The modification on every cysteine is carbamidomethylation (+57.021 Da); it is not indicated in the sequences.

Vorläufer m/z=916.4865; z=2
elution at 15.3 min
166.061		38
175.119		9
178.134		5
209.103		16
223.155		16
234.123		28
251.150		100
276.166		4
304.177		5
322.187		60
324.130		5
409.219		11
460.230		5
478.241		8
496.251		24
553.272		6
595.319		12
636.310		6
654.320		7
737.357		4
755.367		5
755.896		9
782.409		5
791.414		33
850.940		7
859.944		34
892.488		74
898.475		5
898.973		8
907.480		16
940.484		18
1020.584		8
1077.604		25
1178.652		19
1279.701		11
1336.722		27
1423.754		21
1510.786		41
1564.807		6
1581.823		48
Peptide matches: {"IHASSGTTGKPTVVGYTR": "very high, 99%"}
Modifications: none; Calculated monoisotopic mass: 1830.9588 Da; Residues whose order the peaks leave open: P11-V13, G15-Y16
Labelled peaks: 175.119 -> y_1, 209.103 -> int(HA), 223.155 -> a_2, 251.150 -> b_2, 276.166 -> y_2, 304.177 -> b_3-H2O, 322.187 -> b_3, 409.219 -> b_4, 478.241 -> b_5-H2O, 496.251 -> b_5, 553.272 -> b_6, 595.319 -> y_5, 636.310 -> b_7-H2O, 654.320 -> b_7, 737.357 -> b_8-H2O, 755.367 -> b_8, 755.896 -> y_15^2, 782.409 -> y_16-H2O^2, 791.414 -> y_16^2, 850.940 -> y_17-H2O^2, 859.944 -> y_17^2, 892.488 -> y_8, 907.480 -> p-H2O^2, 940.484 -> b_10, 1020.584 -> y_9, 1077.604 -> y_10, 1178.652 -> y_11, 1279.701 -> y_12, 1336.722 -> b_14, 1423.754 -> y_14, 1510.786 -> y_15, 1564.807 -> y_16-NH3, 1581.823 -> y_16

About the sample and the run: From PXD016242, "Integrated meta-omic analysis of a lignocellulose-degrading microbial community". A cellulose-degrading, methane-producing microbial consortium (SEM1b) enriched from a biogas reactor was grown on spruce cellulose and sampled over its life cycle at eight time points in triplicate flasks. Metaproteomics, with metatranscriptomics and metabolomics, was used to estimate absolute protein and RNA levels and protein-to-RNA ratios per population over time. Sample conditions: organism: SEM1b microbial consortium (Ruminiclostridium thermocellum, Coprothermobacter proteolyticus, Methanothermobacter thermautotrophicus and others); material: cells from culture; medium: spruce cellulose medium; time: 23 h. The proteins were cleaved with trypsin. MS2 spectra: HCD, acquired on Q Exactive.